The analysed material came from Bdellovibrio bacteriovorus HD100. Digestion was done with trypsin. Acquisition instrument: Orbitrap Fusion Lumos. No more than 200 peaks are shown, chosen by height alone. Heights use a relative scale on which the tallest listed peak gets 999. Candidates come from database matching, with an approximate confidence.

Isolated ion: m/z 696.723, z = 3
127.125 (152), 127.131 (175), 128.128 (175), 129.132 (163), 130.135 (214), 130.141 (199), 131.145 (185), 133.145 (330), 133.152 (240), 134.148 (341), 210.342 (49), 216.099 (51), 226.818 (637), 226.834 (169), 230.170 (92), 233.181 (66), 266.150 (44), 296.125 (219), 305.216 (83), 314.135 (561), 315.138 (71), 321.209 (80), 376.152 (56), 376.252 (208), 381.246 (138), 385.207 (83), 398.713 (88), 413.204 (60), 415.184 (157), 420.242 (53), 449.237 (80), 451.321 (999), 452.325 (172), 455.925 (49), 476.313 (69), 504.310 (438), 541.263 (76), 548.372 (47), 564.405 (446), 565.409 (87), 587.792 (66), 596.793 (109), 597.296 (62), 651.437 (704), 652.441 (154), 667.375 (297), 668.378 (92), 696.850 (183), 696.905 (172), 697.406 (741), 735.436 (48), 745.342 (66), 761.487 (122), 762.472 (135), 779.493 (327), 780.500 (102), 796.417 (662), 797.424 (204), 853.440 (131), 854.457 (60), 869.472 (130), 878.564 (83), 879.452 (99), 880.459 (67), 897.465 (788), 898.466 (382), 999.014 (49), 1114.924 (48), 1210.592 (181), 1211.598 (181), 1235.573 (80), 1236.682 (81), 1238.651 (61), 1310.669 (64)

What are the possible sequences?
[+304.2071]-AQYETPTDVQSLK[+304.2071]
Estimated confidence: 99%
Other possibilities: none

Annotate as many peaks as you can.
y1 451.32
b5 897.47
y3 651.44
b4 796.42
int PTD 314.14
y2 564.41
b2 504.31
b5 iso1 898.47
reporter ion 134.15
reporter ion 133.15
y4 779.49
b3 667.38
reporter ion 133.15
int PTD-H2O 296.13
reporter ion 130.14
b1 376.25
b4 iso1 797.42
reporter ion 130.14
reporter ion 131.15
b8 iso1 1211.60
b8 1210.59
reporter ion 127.13
reporter ion 128.13
y1 iso1 452.33
reporter ion 129.13
int TPTD 415.18
y3 iso1 652.44
reporter ion 127.13
y4-H2O++ 381.25
y4-NH3 762.47
a5 869.47
y4-H2O 761.49
y4 iso1 780.50
b5-H2O 879.45
b3 iso1 668.38
y2 iso1 565.41
cleaved tag 305.22
y5 878.56
int PTDVQ 541.26
int PTD iso1 315.14
a2 476.31
b5-H2O iso1 880.46
int PTDV 413.20
int QS 216.10

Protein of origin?
FgL, flagellar protein (flgL, Q6MQD2), residues 192 to 204.

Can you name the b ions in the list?
b1, b2, b3, b4, b5 and b8.

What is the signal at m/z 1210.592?
It is b8 at m/z 1210.592: the first 8 residues (AQYETPTD), charge 1+.